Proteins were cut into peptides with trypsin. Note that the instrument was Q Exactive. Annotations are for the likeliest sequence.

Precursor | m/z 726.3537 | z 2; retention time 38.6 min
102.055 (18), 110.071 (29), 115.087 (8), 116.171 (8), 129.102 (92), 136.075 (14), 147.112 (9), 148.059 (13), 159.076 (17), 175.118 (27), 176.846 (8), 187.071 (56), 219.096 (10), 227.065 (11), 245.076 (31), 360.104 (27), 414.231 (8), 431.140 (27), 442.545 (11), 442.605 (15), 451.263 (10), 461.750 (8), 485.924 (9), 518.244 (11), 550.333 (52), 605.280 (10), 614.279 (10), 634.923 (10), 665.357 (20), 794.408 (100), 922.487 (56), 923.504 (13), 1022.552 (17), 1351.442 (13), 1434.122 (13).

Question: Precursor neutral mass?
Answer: It is 1450.693 Da, since (m/z − 1.00728) × 2 gives that value.

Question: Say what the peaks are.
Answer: 175.118 (y1), 451.263 (y3), 550.333 (y4), 665.357 (y5), 794.408 (y6), 922.487 (y7), 461.750 (y7++), 187.071 (b2), 431.140 (b4), 159.076 (a2), 227.065 (int DE-H2O), 245.076 (int DE), 360.104 (int DED), 102.055 (Imm-E), 136.075 (Imm-Y)

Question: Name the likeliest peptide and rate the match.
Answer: ADEDVKEDVLYR
Estimated confidence: 99%